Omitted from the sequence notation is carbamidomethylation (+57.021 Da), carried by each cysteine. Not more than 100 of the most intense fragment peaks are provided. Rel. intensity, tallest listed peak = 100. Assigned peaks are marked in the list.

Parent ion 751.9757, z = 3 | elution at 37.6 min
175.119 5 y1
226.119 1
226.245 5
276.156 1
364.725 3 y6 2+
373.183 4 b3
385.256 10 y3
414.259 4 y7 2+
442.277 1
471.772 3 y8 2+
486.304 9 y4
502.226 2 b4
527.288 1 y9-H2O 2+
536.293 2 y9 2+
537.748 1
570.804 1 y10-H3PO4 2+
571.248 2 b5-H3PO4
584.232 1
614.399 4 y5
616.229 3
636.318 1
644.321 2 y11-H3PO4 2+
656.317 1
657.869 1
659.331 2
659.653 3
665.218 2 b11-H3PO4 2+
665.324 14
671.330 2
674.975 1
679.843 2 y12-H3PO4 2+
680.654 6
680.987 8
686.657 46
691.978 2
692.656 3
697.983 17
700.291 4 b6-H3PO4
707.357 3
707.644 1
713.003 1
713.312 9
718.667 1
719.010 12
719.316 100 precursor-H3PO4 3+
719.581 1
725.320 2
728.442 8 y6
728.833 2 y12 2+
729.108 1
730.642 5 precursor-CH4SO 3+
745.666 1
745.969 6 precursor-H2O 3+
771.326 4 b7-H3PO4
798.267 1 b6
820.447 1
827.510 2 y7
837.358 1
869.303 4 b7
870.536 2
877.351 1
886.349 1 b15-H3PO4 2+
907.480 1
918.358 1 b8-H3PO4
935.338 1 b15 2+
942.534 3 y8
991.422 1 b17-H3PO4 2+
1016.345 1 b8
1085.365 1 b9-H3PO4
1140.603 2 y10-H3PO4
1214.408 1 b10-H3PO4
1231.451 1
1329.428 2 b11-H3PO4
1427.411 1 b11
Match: RTDES(+79.97)EAM(+15.99)S(+79.97)EDVNKTPLR
Estimated probability: 99%
Modifications: phosphorylation on S5, oxidation on M8 and phosphorylation on S9
Molecular formula: C83H142N26O41P2S
Calculated monoisotopic mass: 2252.9022 Da
Error: +1.4 ppm
Cleavages seen: 13 of 17
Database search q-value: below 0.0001

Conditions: The sample analysed here came from Arabidopsis thaliana. Recorded for this sample: strain: Col-0; genotype: wild type; material: shoot; treatment: abscisic acid (ABA); dose: 50 µM; time: 90 min; extract: phosphopeptide enrichment (HAMMOC). The digest was prepared with trypsin. Instrument = Q Exactive; fragmentation = HCD.